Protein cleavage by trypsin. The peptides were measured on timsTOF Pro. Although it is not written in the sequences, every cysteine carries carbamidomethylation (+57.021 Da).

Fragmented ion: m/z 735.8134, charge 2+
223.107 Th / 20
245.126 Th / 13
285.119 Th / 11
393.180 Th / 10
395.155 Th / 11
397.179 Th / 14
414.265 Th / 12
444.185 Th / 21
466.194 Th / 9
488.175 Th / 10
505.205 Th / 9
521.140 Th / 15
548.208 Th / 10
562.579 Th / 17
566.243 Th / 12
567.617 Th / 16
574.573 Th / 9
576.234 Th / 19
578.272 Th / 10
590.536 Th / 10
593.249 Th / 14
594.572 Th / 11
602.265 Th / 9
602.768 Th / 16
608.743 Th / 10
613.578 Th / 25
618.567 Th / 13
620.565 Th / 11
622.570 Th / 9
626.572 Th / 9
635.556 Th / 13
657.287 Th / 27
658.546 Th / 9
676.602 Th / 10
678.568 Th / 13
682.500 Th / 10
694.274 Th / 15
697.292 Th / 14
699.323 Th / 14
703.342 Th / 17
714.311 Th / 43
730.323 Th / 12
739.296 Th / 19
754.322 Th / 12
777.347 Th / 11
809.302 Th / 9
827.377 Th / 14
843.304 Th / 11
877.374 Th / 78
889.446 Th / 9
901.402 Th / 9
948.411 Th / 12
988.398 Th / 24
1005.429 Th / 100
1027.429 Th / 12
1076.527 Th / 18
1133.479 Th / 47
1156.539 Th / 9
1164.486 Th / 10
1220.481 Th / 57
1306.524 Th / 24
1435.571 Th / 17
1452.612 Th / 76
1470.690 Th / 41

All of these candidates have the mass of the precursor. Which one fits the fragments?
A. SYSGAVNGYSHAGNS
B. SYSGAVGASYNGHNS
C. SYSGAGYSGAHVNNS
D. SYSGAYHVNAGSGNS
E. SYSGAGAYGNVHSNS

Answer: E

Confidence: very high
Fragment matches:
444.185 y(4)
657.287 y(6) +NV
714.311 y(7) +G
877.374 y(8) +Y
948.411 y(9) +A
1005.429 y(10) +G
1133.479 y(12) +GA
395.155 b(4)
466.194 b(5) +A
1027.429 b(11)
1164.486 b(12) +H
697.292 y(7)-17
988.398 y(10)-17
602.265 y(13)-17(2+)
505.205 b(6)-18
576.234 b(7)-18
739.296 b(8)-18
223.107 a(2)